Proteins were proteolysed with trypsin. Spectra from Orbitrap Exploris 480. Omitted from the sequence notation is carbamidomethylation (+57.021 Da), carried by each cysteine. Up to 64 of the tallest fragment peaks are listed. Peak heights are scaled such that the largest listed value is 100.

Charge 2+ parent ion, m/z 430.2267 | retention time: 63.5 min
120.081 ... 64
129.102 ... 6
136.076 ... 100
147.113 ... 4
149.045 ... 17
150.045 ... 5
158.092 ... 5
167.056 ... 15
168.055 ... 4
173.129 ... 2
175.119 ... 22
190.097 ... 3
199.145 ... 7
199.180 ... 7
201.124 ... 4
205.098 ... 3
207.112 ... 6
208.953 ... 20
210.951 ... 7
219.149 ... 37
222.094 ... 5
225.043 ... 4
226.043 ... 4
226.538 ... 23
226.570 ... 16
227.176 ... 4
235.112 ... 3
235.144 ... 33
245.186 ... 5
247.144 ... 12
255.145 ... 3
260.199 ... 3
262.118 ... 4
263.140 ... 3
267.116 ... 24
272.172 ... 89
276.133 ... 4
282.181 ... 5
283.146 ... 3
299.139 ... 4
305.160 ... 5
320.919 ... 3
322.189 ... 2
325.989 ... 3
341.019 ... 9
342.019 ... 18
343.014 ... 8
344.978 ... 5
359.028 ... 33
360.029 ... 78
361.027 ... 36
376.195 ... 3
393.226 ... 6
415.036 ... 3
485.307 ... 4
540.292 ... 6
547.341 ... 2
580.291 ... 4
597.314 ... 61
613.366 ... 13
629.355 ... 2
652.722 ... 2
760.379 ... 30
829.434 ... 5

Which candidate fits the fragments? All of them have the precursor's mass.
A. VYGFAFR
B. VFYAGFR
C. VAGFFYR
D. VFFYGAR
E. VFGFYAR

VYGFAFR, choice A. Matches (b and y ions) = 7 for A, 4 for B, 2 for C, 3 for D and 3 for E.

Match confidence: 99%
Assigned peaks: F immonium = 120.081, Y immonium = 136.076, y1-NH3 = 158.092, y1 = 175.119, a2 = 235.144, b2 = 263.140, internal GFA = 276.133, y2-NH3 = 305.160, y2 = 322.189, y3-NH3 = 376.195, y3 = 393.226, y4 = 540.292, y5-NH3 = 580.291, y5 = 597.314, y6 = 760.379